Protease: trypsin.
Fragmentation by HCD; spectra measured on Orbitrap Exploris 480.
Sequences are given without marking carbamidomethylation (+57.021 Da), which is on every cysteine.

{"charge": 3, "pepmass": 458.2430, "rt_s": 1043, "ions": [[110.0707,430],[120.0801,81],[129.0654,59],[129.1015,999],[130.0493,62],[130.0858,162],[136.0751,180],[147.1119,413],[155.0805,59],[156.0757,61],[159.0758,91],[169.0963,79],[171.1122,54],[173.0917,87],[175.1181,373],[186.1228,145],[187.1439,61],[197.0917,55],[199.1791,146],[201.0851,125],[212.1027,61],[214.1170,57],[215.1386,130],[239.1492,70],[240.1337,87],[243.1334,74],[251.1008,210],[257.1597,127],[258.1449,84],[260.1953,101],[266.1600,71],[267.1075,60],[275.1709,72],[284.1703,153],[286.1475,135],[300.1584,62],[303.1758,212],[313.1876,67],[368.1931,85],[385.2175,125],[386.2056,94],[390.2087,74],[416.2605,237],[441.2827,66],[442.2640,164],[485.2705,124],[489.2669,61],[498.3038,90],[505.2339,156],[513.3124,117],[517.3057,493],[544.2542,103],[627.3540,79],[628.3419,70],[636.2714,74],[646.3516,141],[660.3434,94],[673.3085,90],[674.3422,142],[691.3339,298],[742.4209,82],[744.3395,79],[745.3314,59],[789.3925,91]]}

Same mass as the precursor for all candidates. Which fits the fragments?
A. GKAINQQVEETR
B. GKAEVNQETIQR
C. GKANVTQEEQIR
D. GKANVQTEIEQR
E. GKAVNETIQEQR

Choose B, GKAEVNQETIQR. b and y ions with a match: 3 for A, 10 for B, 5 for C, 5 for D and 5 for E.

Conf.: almost certain
Interpreted peaks: 175.1181 y1, 303.1758 y2, 416.2605 y3, 517.3057 y4, 646.3516 y5, 186.1228 b2, 257.1597 b3, 386.2056 b4, 485.2705 b5, 300.1584 b6++, 286.1475 y2-NH3, 628.3419 y5-H2O, 169.0963 b2-NH3, 239.1492 b3-H2O, 240.1337 b3-NH3, 120.0801 b3-H2O++, 368.1931 b4-H2O